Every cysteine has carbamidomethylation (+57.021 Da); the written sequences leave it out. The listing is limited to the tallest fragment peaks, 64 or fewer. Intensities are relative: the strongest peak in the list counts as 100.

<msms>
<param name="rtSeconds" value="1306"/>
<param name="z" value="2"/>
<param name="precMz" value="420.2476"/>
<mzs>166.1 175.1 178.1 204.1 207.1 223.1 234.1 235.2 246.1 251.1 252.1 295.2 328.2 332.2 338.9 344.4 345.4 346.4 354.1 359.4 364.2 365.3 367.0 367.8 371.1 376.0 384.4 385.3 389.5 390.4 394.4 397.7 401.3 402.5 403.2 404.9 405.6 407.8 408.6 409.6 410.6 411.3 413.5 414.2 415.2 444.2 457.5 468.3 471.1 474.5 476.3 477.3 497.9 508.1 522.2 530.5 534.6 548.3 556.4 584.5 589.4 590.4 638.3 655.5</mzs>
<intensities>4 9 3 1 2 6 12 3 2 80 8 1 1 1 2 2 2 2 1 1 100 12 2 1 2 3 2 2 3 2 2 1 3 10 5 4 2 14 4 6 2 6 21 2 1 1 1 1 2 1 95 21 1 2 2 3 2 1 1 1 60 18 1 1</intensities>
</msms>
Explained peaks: 175.1 [y1] | 223.1 [a2] | 234.1 [b2-NH3] | 251.1 [b2] | 364.2 [b3] | 365.3 [b3 isotope] | 411.3 [parent-H2O++] | 476.3 [y4] | 477.3 [y4 isotope] | 589.4 [y5]
Assignment: LHIPFGR
P(correct): 80%

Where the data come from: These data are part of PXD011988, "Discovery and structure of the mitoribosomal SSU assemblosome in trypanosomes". In terms of species, the sample is from Trypanosoma brucei brucei TREU927. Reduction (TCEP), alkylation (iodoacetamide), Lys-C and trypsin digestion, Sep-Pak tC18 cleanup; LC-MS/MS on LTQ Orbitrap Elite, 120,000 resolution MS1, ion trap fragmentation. The sample: strain: TREU927; material: affinity-purified mitoribosomal small subunit assembly intermediate. enzyme=trypsin. The experiment used LTQ Orbitrap Elite as its mass spectrometer. Fragments were measured at unit resolution, so match them within 0.5 m/z.